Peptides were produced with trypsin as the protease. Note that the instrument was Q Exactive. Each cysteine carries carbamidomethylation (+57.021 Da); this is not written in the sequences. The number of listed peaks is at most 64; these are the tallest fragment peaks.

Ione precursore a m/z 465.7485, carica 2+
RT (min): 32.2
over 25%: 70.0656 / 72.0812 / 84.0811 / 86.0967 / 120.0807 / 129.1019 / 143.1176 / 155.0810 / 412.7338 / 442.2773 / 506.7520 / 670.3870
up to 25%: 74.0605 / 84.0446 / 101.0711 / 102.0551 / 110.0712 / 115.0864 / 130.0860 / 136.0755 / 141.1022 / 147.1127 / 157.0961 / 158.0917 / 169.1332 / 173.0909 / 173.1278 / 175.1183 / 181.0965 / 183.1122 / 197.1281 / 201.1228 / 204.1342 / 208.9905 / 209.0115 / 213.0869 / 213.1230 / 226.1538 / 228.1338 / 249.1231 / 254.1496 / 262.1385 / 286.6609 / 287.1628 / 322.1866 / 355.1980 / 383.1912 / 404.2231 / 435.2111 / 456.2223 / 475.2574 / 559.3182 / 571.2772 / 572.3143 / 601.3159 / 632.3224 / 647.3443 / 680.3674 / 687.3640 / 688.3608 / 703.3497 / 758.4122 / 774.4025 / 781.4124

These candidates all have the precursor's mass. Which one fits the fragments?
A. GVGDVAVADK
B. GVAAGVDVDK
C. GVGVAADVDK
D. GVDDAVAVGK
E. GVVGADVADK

Final answer: B, GVAAGVDVDK. b and y ions matched to peaks: 4 for A, 7 for B, 4 for C, 4 for D and 4 for E.

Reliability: 99%
Peak identities: 147.1127 is y1 | 262.1385 is y2 | 632.3224 is y6 | 703.3497 is y7 | 774.4025 is y8 | 157.0961 is b2 | 228.1338 is b3 | 130.0860 is y1-NH3 | 129.1019 is a2 | 72.0812 is V immonium | 84.0811 is K-NH3 immonium